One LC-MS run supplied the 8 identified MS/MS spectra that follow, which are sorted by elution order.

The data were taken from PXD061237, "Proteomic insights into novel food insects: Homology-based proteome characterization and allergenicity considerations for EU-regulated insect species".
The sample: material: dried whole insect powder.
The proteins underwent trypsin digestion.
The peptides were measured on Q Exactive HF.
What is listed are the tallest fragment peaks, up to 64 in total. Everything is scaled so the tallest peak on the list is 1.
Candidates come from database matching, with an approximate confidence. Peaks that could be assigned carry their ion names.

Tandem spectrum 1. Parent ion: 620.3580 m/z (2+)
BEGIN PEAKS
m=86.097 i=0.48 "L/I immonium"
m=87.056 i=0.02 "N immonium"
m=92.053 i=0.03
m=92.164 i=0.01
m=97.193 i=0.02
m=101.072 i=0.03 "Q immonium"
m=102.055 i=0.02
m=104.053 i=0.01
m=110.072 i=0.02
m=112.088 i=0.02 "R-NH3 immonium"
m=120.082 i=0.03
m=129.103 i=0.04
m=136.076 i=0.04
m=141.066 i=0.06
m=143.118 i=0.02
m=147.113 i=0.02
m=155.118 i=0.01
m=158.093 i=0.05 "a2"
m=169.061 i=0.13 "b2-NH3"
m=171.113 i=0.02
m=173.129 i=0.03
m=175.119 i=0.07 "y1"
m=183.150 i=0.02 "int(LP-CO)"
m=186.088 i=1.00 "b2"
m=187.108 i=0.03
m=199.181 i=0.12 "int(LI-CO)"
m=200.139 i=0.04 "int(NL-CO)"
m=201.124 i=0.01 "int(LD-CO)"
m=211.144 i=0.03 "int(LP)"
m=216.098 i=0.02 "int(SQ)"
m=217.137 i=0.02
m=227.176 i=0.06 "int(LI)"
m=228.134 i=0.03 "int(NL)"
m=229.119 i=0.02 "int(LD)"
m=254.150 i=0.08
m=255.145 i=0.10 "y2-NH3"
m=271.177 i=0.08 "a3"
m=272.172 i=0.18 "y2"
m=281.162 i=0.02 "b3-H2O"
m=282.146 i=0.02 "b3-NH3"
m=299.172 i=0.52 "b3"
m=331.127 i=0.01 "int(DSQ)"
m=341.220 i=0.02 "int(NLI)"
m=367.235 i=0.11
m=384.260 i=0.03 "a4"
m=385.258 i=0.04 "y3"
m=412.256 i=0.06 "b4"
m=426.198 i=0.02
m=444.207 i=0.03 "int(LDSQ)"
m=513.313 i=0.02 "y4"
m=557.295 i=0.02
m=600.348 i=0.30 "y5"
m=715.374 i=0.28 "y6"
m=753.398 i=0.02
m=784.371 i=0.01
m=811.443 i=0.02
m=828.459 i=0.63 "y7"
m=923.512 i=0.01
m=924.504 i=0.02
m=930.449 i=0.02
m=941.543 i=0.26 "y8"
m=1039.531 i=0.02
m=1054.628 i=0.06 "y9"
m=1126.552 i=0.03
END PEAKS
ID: ANLILDSQLPR
Conf.: 99%
PTMs: none; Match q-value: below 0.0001; From protein: Ig-like domain-containing protein (HERILL_LOCUS3798, A0A7R8UGW0)

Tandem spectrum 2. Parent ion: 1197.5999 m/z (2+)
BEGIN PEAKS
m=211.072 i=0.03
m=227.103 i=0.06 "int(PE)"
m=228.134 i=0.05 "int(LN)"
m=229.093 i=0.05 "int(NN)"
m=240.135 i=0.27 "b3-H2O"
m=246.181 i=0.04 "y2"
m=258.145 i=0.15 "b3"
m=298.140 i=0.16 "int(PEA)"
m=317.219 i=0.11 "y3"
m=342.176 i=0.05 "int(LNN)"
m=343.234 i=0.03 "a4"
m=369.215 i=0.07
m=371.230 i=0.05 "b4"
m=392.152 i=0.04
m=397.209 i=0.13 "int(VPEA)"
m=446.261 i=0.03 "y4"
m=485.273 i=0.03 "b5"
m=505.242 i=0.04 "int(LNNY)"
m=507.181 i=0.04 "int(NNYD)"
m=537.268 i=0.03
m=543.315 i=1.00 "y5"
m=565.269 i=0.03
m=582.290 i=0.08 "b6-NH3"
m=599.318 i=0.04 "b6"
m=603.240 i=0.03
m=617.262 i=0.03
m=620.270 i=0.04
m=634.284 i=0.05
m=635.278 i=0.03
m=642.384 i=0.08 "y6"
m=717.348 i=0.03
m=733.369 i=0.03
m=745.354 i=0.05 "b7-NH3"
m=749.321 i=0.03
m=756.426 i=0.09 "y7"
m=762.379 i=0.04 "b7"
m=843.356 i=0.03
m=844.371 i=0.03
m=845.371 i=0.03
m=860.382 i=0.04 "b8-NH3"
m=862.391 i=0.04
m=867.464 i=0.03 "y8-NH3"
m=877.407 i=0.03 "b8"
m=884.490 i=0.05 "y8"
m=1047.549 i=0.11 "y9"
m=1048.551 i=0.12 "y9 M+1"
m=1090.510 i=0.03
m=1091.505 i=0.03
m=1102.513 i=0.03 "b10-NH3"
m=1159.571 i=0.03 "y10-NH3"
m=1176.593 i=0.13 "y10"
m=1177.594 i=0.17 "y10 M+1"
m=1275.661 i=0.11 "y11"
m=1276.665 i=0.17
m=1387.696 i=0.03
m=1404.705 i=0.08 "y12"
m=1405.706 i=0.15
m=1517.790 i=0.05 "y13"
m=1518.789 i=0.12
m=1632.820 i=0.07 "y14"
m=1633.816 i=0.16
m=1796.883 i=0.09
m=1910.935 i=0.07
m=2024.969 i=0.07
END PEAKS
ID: ASVLNNYDLEVEYQNVPEAVK
Conf.: 99%
PTMs: none; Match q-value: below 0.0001; From protein: Vitellogenin B (A0A4Y5R7W2)

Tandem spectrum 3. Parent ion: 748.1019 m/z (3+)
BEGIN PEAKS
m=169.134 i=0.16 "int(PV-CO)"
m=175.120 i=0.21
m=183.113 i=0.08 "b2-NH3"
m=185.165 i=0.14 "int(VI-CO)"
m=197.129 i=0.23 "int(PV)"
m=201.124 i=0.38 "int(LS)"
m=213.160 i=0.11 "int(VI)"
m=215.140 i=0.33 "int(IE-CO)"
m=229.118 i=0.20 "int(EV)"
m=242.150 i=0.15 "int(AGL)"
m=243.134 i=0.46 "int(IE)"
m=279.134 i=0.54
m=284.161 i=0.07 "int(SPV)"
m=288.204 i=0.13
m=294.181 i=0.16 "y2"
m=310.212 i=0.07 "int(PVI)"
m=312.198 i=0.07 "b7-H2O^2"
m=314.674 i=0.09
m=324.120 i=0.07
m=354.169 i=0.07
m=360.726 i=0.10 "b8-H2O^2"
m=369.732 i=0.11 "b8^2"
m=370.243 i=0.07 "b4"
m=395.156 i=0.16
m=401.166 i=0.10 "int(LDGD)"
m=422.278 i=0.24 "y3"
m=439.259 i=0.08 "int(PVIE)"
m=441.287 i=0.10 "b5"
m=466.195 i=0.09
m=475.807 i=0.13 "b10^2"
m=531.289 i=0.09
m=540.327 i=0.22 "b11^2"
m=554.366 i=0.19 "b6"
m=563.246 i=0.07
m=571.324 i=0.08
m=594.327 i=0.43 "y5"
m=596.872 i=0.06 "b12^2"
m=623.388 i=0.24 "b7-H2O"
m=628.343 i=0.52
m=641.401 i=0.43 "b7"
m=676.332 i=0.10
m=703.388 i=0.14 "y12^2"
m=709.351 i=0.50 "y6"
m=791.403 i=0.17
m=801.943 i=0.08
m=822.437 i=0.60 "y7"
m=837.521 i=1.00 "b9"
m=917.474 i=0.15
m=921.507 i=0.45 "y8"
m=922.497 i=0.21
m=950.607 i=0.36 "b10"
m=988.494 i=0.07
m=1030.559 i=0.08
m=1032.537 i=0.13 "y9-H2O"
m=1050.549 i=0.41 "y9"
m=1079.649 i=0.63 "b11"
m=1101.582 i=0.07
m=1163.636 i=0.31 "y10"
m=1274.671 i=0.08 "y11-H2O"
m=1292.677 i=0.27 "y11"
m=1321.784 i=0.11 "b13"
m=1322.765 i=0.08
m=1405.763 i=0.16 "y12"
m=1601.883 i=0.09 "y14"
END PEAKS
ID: KAGLALSPVIELEVLDGDKFK
Conf.: 99%
PTMs: none; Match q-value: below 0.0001; From protein: Fatty acid-binding protein, muscle (P41509)

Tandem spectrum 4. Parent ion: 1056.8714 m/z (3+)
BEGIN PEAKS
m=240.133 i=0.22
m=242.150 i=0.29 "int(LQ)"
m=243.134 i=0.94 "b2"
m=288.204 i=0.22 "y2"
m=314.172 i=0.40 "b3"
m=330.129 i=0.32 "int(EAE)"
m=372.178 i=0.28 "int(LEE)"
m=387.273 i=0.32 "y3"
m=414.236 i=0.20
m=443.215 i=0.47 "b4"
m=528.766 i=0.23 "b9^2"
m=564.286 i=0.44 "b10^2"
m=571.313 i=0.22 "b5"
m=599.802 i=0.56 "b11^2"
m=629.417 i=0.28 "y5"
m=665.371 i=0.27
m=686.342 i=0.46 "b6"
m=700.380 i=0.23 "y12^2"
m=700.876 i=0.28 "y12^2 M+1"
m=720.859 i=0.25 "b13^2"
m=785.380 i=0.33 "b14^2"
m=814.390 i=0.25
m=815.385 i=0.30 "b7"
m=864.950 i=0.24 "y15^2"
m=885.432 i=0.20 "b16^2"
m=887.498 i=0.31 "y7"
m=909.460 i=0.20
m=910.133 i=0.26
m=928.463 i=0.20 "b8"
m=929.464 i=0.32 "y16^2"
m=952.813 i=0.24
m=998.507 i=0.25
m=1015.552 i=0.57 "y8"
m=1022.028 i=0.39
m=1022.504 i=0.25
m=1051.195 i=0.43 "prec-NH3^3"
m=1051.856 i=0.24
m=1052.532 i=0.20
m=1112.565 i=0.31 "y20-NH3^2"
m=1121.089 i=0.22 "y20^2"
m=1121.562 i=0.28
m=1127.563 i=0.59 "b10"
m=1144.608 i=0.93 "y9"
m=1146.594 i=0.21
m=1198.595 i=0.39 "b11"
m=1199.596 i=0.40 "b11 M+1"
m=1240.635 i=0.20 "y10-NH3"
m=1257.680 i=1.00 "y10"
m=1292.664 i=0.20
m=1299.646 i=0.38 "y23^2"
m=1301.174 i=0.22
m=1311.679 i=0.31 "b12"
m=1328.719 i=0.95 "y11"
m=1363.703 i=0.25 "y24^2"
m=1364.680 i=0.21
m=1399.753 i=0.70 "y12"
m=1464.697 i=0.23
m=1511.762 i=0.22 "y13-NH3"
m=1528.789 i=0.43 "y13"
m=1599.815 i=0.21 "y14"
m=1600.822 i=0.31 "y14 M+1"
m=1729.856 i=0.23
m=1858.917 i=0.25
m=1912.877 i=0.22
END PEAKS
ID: LEAEKDELQAALEEAEAALEQEENKVLR
Conf.: 99%
PTMs: none; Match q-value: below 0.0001

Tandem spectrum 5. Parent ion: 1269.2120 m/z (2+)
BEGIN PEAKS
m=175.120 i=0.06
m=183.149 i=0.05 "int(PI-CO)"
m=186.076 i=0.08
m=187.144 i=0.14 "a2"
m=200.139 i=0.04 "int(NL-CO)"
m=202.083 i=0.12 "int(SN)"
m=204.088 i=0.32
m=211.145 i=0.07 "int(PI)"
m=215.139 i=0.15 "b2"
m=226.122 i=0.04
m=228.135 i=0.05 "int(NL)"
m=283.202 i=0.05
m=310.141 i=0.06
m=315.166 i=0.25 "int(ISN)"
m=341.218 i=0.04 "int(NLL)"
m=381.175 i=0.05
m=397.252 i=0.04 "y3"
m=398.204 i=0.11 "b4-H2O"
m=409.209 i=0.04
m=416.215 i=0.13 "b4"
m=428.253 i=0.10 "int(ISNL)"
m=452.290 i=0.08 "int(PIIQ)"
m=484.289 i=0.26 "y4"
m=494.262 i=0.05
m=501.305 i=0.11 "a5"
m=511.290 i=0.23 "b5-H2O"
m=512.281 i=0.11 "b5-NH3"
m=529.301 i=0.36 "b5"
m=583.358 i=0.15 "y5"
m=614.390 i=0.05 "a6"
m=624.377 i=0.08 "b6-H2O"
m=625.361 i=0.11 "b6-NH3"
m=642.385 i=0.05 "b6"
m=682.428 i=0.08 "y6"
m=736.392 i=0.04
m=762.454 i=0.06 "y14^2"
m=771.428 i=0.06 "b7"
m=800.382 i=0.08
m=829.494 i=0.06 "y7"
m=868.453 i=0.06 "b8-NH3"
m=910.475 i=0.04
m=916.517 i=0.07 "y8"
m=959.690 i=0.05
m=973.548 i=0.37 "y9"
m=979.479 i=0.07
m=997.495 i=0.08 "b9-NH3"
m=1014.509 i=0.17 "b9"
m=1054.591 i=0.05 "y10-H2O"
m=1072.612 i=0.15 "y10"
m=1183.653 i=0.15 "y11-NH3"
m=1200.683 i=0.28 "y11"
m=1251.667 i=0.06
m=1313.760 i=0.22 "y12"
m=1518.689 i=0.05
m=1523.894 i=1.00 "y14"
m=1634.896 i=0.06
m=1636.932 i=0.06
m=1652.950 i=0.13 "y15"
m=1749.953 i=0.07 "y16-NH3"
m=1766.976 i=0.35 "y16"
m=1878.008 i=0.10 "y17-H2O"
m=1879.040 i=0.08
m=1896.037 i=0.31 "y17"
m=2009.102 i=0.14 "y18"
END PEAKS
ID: TISNLLENEPIIQVGSFVVSHLK
Conf.: 99%
PTMs: none; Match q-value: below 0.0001; From protein: Apolipophorins (Q9U943)

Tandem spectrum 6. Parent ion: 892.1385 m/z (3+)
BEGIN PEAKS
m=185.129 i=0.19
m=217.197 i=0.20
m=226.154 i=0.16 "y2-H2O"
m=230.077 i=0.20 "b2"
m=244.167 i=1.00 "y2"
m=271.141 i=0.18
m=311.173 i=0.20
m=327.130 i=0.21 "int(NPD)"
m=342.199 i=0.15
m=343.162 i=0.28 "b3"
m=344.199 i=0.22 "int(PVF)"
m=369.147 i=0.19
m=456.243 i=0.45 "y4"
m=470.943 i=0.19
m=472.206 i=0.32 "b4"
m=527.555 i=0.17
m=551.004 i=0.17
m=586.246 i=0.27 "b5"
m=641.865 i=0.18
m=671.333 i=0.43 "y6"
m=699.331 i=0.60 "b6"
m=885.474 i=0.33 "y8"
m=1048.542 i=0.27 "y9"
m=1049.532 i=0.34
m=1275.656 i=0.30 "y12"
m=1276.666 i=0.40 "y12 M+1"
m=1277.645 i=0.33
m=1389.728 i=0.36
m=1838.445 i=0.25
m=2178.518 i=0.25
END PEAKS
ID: NDLENIPVFMLIGGLYTLTNPDPK
Conf.: 90%
PTMs: none; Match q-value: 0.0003; From protein: Microsomal glutathione S-transferase 1 (MAPEG2, V9Q2P9)

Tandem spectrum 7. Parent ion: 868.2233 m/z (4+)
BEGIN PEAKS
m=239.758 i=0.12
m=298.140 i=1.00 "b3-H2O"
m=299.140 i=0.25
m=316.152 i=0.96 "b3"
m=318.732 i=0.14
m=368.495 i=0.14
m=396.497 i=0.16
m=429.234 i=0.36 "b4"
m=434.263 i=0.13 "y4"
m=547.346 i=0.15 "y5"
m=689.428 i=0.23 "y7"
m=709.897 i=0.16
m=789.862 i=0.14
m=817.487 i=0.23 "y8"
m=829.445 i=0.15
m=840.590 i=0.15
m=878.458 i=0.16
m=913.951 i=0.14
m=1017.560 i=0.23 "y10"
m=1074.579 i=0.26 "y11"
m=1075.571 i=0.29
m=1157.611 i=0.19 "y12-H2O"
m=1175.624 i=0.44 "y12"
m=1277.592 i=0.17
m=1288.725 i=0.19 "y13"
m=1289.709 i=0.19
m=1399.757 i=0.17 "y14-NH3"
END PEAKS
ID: DSIIPNSLFSALNVNIGGLQQLTGEAQAALSSIK
Conf.: 90%
PTMs: none; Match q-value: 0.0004; From protein: Vitellogenin B (A0A4Y5R7W2)

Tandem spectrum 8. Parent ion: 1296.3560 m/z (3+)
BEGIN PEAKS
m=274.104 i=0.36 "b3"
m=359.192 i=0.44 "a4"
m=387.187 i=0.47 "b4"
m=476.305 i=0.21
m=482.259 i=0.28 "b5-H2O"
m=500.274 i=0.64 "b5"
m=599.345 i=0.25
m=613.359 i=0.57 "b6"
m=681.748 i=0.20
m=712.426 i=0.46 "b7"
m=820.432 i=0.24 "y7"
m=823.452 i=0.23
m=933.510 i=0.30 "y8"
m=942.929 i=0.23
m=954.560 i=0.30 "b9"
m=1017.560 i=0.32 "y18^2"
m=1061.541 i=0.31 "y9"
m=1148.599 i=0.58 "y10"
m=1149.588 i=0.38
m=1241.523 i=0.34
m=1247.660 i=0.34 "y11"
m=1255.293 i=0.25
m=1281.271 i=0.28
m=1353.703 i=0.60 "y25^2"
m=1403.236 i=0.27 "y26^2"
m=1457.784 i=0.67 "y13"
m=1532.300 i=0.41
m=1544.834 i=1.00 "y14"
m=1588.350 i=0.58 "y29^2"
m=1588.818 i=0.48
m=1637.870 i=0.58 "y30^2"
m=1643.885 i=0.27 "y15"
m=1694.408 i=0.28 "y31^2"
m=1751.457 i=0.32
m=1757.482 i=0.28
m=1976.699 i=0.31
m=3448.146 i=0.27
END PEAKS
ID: SADILIVLEQVTGNAETVKDFVSPIVSQLTQELSSR
Conf.: 90%
PTMs: none; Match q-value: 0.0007; From protein: Apolipophorins (Q9U943)